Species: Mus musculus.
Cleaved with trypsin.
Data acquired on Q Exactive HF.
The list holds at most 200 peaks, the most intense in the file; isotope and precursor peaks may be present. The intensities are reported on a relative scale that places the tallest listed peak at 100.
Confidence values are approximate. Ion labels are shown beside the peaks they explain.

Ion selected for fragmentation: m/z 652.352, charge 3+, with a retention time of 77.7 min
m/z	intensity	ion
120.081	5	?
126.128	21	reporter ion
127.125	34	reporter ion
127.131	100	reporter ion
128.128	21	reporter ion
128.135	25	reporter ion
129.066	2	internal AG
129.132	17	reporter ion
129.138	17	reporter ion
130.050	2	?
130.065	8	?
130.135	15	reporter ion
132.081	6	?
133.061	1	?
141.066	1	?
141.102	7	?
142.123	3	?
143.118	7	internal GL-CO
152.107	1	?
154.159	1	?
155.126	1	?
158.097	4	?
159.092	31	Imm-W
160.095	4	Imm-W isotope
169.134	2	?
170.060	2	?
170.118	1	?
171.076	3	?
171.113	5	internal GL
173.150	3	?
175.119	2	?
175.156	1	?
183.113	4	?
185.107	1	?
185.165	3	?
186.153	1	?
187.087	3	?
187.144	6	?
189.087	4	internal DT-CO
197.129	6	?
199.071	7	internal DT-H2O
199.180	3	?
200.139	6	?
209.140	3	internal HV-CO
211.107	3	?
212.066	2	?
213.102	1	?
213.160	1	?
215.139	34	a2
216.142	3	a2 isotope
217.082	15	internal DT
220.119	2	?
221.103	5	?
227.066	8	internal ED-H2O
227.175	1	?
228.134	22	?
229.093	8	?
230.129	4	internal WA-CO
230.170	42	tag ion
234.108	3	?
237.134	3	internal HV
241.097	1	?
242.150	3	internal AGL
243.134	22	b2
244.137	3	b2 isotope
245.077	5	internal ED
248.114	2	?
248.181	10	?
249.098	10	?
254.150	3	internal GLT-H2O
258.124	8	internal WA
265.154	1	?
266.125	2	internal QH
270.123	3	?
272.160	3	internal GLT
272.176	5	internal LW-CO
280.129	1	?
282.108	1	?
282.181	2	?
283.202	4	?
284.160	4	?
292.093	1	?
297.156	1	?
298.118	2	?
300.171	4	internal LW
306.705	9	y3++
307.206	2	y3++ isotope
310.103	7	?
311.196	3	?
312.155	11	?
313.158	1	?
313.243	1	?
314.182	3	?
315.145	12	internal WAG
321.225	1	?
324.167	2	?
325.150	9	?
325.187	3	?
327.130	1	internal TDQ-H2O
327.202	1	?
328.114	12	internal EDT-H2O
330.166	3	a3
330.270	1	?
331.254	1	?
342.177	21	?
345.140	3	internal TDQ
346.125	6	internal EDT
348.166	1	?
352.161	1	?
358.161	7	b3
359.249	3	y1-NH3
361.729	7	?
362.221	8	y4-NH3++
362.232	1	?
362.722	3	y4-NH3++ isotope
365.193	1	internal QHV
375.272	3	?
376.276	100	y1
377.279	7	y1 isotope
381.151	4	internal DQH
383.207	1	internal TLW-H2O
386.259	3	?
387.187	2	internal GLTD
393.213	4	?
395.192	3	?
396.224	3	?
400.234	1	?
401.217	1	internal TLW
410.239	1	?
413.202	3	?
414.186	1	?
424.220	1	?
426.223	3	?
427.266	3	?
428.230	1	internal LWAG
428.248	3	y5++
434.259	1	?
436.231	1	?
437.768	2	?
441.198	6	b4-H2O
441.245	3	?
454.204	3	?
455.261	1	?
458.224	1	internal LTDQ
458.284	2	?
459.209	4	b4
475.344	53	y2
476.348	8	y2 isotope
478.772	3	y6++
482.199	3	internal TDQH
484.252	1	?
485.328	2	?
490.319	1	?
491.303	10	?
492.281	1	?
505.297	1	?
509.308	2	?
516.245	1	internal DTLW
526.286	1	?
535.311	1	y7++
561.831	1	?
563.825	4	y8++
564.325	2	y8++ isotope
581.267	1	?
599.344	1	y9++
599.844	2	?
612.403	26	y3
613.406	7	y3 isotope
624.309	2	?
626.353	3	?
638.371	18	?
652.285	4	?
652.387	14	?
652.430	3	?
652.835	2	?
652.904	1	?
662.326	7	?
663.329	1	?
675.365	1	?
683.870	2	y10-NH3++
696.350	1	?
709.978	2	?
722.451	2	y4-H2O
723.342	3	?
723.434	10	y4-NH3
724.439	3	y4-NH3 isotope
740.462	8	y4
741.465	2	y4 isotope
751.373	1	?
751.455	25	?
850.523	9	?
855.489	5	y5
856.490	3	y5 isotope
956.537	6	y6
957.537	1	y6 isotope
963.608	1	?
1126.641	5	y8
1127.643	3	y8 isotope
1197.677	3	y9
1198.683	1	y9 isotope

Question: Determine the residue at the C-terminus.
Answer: K (lysine).

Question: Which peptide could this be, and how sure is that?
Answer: LEDTLWAGLTDQHVK[+229.1629] (confidence 0.99)